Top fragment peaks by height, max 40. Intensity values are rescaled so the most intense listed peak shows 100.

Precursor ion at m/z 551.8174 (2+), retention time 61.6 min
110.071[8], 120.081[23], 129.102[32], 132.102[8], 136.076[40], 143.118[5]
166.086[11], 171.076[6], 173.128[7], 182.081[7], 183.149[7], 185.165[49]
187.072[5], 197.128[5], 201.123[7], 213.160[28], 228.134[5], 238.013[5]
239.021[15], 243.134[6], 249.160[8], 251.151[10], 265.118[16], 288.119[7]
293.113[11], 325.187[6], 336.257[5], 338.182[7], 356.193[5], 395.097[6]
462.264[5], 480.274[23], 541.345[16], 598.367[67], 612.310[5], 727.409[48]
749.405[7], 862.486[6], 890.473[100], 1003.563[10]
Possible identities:
- VLYEGPVRGL | very strong
Modified residues: none
Formula: C51H83N13O14
Error: +1.8 ppm
Cleavages seen: 6 of 9
Taxon: Homo sapiens
Precursor neutral mass: 1101.620 Da
Fragment ions:
132.102: y1
136.076: imm Y
185.165: a2
187.072: int EG
197.128: int PV
213.160: b2
265.118: int YE-CO
293.113: int YE
541.345: y5
598.367: y6
727.409: y7
890.473: y8
1003.563: y9

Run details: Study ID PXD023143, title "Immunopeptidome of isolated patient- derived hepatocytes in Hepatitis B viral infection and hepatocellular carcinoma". Species: Homo sapiens. The sample: extract: HLA-I bound peptides (immunoprecipitation). Protease digestion: not performed. Tandem mass spectra were obtained on Orbitrap Fusion Lumos by means of HCD fragmentation.